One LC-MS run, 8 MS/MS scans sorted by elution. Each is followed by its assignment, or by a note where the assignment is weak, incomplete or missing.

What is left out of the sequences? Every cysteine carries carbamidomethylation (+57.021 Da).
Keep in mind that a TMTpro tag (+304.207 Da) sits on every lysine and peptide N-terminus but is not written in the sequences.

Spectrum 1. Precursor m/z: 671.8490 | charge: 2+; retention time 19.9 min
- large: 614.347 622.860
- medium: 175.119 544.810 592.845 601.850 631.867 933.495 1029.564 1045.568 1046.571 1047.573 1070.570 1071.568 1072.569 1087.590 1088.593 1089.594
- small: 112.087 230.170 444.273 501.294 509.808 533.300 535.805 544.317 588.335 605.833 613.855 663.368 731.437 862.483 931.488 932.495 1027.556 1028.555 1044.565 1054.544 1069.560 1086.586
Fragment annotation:
m/z 175.119: y(1)
m/z 533.300: b(2)
m/z 731.437: b(4)
m/z 444.273: b(5) 2+
m/z 501.294: b(6) 2+
m/z 535.805: b(7)-H3PO4 2+
m/z 622.860: prec-H3PO4 2+
m/z 112.087: imm R-NH3
Peptide: NNVVRNS(+79.97)R
ID confidence: 99%
Runners-up: -
Calculated monoisotopic mass: 1341.6839 Da
Species: Homo sapiens
Residues the ladder does not order: N1-N2

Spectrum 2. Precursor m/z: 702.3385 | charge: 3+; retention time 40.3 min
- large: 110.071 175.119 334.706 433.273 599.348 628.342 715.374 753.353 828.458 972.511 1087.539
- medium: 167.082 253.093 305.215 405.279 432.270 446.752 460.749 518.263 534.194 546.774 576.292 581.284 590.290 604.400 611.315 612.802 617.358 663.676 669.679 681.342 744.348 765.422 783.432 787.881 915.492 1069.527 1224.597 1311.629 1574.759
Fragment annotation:
m/z 175.119: y(1)
m/z 628.342: y(5)
m/z 715.374: y(6)
m/z 828.458: y(7)
m/z 915.492: y(8)
m/z 972.511: y(9)
m/z 1087.539: y(10)
m/z 1224.597: y(11)
m/z 612.802: y(11) 2+
m/z 1311.629: y(12)
m/z 433.273: b(1)
m/z 611.315: y(5)-NH3
m/z 1069.527: y(10)-H2O
m/z 1574.759: y(15)-H3PO4
m/z 787.881: y(15)-H3PO4 2+
m/z 599.348: b(3)-H3PO4
m/z 783.432: b(5)-H3PO4
m/z 460.749: b(6)-H3PO4 2+
m/z 518.263: b(7)-H3PO4 2+
m/z 546.774: b(8)-H3PO4 2+
m/z 590.290: b(9)-H3PO4 2+
m/z 405.279: a(1)
m/z 669.679: prec-H3PO4 3+
m/z 253.093: int. HD
m/z 110.071: imm H
m/z 305.215: tag ion
Peptide: QPS(+79.97)PSHDGSLSPLQDR
ID confidence: 55%
Runners-up: QPSPS(+79.97)HDGSLSPLQDR 40%
Species: Homo sapiens

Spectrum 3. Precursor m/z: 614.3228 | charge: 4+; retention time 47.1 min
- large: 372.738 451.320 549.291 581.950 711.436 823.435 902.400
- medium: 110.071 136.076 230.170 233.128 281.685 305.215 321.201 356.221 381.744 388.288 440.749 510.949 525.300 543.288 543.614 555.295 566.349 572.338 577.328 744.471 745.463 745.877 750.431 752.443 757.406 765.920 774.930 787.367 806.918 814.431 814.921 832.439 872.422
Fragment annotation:
m/z 451.320: y(1)
m/z 711.436: y(3)
m/z 356.221: y(3) 2+
m/z 806.918: y(11) 2+
m/z 281.685: b(2) 2+
m/z 543.614: b(11) 3+
m/z 872.422: b(12) 2+
m/z 581.950: b(12) 3+
m/z 744.471: b(4)-H3PO4
m/z 372.738: b(4)-H3PO4 2+
m/z 765.920: b(11)-H3PO4 2+
m/z 823.435: b(12)-H3PO4 2+
m/z 136.076: imm Y
m/z 305.215: tag ion
Peptide: TRLS(+79.97)PPRASYDDPYK
ID confidence: 90%
Runners-up: -
Calculated monoisotopic mass: 2453.2601 Da
Species: Homo sapiens
Residues the ladder does not order: T1-R2, L3-S4, P5-D11, P13-Y14

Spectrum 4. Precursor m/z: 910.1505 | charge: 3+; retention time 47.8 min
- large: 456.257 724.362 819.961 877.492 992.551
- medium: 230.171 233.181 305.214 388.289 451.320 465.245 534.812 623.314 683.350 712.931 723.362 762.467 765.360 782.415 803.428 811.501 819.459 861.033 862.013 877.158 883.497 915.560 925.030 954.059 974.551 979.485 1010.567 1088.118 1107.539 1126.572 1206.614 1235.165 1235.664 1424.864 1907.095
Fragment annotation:
m/z 456.257: y(4)
m/z 465.245: b(1)
m/z 623.314: b(3)
m/z 724.362: b(4)
m/z 979.485: b(7)
m/z 1107.539: b(8)
m/z 1206.614: b(9)
m/z 819.961: b(10) 2+
m/z 925.030: b(12) 2+
m/z 683.350: y(7)-H3PO4
m/z 782.415: y(8)-H3PO4
m/z 992.551: y(10)-H3PO4
m/z 1424.864: y(11)-H3PO4
m/z 712.931: y(11)-H3PO4 2+
m/z 762.467: y(12)-H3PO4 2+
m/z 862.013: y(14)-H3PO4 2+
m/z 1907.095: y(16)-H3PO4
m/z 954.059: y(16)-H3PO4 2+
m/z 1088.118: b(16)-H3PO4 2+
m/z 877.492: prec-H3PO4 3+
m/z 915.560: int. PSAQVK
m/z 305.214: tag ion
Peptide: CSATPSAQVKPIVSAS(+79.97)PPSR
ID confidence: 90%
Runners-up: CSATPSAQVKPIVS(+79.97)ASPPSR 5%
Calculated monoisotopic mass: 2727.4276 Da
Species: Homo sapiens
Residues the ladder does not order: S2-A3, P5-A7, P11-I12, V13-S16, P17-R20

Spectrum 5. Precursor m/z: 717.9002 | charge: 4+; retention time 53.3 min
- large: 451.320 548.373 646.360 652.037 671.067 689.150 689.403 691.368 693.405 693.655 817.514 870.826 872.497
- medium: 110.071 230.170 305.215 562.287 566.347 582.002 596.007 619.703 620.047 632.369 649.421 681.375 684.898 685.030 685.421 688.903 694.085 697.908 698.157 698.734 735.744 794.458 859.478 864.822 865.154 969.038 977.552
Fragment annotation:
m/z 451.320: y(1)
m/z 548.373: y(2)
m/z 649.421: y(3)
m/z 817.514: y(5)
m/z 691.368: b(3)
m/z 646.360: b(8) 2+
m/z 596.007: b(12) 3+
m/z 977.552: b(14)-H3PO4 2+
m/z 693.405: prec-H3PO4 4+
m/z 305.215: tag ion
m/z 693.655: prec-H3PO4 4+ isotope
Peptide: DRDLPFSRPQLRVS(+79.97)PATPK
ID confidence: 85%
Runners-up: -
Calculated monoisotopic mass: 2867.5668 Da
Species: Homo sapiens
Residues the ladder does not order: D1-D3, L4-R8, P9-R12, V13-S14, P15-A16

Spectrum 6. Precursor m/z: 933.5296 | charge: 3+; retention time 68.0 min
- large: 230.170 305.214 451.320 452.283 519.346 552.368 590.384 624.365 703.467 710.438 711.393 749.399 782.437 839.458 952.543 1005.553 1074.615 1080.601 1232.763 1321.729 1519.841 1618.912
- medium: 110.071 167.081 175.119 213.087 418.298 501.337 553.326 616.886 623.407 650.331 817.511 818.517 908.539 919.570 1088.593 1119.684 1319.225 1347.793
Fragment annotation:
m/z 451.320: y(1)
m/z 552.368: y(2)
m/z 418.298: b(1)
m/z 1519.841: b(11)
m/z 1618.912: b(12)
m/z 501.337: b(2)-CH4SO
m/z 624.365: a(3)
m/z 110.071: imm H
m/z 305.214: tag ion
Peptide: IM(+15.99)SHLGPHLNVVNLLGACTK
ID confidence: 70%
Runners-up: -

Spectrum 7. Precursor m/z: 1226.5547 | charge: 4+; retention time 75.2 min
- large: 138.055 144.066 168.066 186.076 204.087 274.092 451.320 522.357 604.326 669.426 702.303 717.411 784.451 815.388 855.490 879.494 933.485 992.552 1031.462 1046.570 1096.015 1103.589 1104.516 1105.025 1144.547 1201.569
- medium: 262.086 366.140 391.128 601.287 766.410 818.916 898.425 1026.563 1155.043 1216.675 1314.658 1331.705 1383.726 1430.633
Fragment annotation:
m/z 451.320: y(1)
m/z 522.357: y(2)
m/z 669.426: y(3)
m/z 784.451: y(4)
m/z 855.490: y(5)
m/z 992.552: y(6)
m/z 818.916: y(12) 2+
m/z 1104.516: y(17) 2+
m/z 1155.043: y(18) 2+
m/z 702.303: b(3)
m/z 815.388: b(4)
m/z 1031.462: b(6)
m/z 1144.547: b(7)
m/z 1201.569: b(8)
m/z 1314.658: b(9)
m/z 1096.015: y(17)-NH3 2+
m/z 604.326: b(3)-H3PO4
m/z 717.411: b(4)-H3PO4
m/z 898.425: b(5)-H2O
m/z 933.485: b(6)-H3PO4
m/z 1046.570: b(7)-H3PO4
m/z 1103.589: b(8)-H3PO4
m/z 1216.675: b(9)-H3PO4
m/z 1331.705: b(10)-H3PO4
m/z 262.086: int. TC
m/z 391.128: int. TCE
m/z 1105.025: y(17) 2+ isotope
Peptide: ST(+79.97)ELTDLGLDSLDNSVTCECTPEETDSSENNLHADFAK
ID confidence: 60%
Runners-up: S(+79.97)TELTDLGLDSLDNSVTCECTPEETDSSENNLHADFAK 30%
Species: Homo sapiens

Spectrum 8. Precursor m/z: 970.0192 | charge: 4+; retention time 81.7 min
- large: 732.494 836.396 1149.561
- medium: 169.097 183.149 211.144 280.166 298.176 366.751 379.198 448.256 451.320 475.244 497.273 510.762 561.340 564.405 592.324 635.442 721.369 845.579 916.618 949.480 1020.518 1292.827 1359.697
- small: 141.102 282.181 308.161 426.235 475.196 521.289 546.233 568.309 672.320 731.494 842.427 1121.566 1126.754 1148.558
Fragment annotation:
m/z 451.320: y(1)
m/z 564.405: y(2)
m/z 635.442: y(3)
m/z 732.494: y(4)
m/z 366.751: y(4) 2+
m/z 845.579: y(5)
m/z 916.618: y(6)
m/z 1126.754: y(8)
m/z 521.289: b(2)
m/z 592.324: b(3)
m/z 721.369: b(4)
m/z 836.396: b(5)
m/z 949.480: b(6)
m/z 1020.518: b(7)
m/z 1149.561: b(8)
m/z 1359.697: b(10)
m/z 1292.827: y(10)-H3PO4
m/z 1121.566: a(8)
m/z 141.102: int. AP-CO
m/z 169.097: int. AP
m/z 183.149: int. PL-CO
m/z 211.144: int. PL
m/z 280.166: int. PLS-H2O
m/z 282.181: int. APL
m/z 298.176: int. PLS
m/z 426.235: int. PLSQ
m/z 475.196: int. PS(+79.97)PL
m/z 497.273: int. PLSQA
m/z 546.233: int. PS(+79.97)PLA
Peptide: SEAEDLAEPLSSTEGVAPLSQAPS(+79.97)PLAIPAIK
ID confidence: 85%
Runners-up: -
Calculated monoisotopic mass: 3876.0306 Da
Species: Homo sapiens
Residues the ladder does not order: S1-E2, P9-L10, S11-S24, P25-L26

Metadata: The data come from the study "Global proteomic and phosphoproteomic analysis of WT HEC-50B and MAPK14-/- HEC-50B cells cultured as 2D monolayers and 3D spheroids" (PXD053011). Species of origin: Homo sapiens. The study asks how 3D spheroid culture, which mimics malignant peritoneal effusion, changes the proteome and phosphoproteome of high grade endometrial carcinoma cells, and whether the kinase MAPK14 (p38a) is needed for these changes. Wild type and MAPK14 knockout HEC-50B cells were grown as 2D monolayers or 3D spheroids for 12 days in biological triplicate, then TMTpro 16plex labelled and pooled. These runs are the phosphopeptide-enriched fractions of the pooled plex. Experimental condition: strain: HEC-50B; material: cells; time: 12 days culture; extract: phosphopeptides (Fe-NTA enrichment); mixed conditions: wild type and MAPK14 knockout, 2D monolayer and 3D spheroid; fraction: 4. Digestion: trypsin. The instrument in this experiment was Orbitrap Exploris 480; ions were fragmented by HCD.